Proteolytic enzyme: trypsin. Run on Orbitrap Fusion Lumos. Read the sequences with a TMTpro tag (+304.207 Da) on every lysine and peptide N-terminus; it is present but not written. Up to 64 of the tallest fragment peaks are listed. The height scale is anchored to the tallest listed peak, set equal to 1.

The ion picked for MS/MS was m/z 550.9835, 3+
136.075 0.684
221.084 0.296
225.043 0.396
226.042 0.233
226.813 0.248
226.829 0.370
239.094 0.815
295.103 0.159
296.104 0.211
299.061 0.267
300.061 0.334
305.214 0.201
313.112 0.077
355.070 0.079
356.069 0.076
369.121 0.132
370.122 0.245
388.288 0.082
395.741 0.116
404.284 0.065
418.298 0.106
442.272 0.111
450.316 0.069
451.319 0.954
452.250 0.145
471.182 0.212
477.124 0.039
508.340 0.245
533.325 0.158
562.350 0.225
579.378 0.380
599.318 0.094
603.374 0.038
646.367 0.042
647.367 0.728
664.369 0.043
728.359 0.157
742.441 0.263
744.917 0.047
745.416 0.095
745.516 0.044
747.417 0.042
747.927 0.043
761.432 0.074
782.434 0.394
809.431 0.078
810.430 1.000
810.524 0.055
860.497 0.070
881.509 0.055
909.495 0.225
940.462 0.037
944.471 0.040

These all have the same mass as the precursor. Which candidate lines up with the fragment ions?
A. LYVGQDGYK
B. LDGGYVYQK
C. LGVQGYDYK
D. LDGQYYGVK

B, peptide LDGGYVYQK. Totals of matched b and y ions: 2 for A, 8 for B, 2 for C and 3 for D.

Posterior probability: 0.99
Identified fragments: 451.319 [y1]; 579.378 [y2]; 742.441 [y3]; 418.298 [b1]; 533.325 [b2]; 647.367 [b4]; 810.430 [b5]; 909.495 [b6]; 562.350 [a3]; 782.434 [a5]; 881.509 [a6]; 136.075 [immonium Y]; 305.214 [cleaved tag]